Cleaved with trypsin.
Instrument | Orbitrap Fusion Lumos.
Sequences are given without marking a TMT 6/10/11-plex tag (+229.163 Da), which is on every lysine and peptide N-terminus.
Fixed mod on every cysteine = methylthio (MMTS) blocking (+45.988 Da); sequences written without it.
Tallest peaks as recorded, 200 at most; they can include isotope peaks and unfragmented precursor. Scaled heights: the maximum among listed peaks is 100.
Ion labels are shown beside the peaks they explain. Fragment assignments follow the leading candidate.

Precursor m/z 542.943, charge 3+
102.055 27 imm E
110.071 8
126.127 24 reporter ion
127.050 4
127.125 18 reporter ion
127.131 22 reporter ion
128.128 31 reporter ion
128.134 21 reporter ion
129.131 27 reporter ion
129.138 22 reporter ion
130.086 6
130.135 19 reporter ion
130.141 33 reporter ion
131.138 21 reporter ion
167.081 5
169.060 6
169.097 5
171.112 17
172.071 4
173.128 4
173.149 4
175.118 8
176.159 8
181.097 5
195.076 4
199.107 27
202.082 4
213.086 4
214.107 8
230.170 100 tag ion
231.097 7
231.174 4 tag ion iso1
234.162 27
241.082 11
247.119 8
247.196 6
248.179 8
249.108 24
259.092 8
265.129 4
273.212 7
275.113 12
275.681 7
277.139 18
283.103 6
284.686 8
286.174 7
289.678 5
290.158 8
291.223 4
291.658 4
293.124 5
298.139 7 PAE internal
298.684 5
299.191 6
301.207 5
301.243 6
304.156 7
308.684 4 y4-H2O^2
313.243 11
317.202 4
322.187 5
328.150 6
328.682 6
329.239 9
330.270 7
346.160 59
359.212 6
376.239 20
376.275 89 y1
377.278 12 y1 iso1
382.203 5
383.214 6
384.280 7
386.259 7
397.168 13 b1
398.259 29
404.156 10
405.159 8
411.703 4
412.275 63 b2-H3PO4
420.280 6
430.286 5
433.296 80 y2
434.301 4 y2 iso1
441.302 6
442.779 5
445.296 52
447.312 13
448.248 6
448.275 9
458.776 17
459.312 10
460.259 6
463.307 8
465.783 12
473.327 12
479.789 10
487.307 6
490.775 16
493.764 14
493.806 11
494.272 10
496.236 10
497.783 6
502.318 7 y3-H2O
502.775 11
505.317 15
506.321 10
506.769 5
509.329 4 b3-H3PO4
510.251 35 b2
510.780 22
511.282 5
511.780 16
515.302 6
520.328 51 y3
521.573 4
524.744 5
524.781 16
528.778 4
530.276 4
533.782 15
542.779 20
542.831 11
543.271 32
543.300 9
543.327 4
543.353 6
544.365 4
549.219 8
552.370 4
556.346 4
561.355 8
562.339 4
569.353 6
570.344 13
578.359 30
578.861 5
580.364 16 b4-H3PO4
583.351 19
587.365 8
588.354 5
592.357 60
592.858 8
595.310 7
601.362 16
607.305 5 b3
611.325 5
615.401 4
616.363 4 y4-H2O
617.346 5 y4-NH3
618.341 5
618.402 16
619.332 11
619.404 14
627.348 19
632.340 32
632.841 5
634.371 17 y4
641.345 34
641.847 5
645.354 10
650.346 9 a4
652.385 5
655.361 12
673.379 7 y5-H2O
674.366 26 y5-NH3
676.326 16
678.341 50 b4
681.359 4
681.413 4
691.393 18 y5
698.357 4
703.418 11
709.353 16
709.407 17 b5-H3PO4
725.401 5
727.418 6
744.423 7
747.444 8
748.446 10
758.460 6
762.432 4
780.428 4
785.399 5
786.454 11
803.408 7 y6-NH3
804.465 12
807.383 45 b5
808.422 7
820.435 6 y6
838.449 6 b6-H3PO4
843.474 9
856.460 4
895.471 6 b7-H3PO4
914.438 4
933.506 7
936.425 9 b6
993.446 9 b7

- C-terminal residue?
  Lysine, K.

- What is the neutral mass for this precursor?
  1625.807 Da. Working: subtract the proton mass 1.00728 from the m/z, then multiply by 3.

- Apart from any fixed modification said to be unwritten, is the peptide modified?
  Yes, the peptide is modified: phosphorylation on S1.

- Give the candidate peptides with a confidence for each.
  * S(ph)LPAEEGNSGK, 0.99

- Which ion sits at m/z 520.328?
  m/z: 520.328 | Ion: y3 | Description: the last 3 residues (SGK), charge 1+

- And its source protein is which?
  G patch domain-containing protein 8 (Gpatch8, A2A6A1), residues 753 to 763.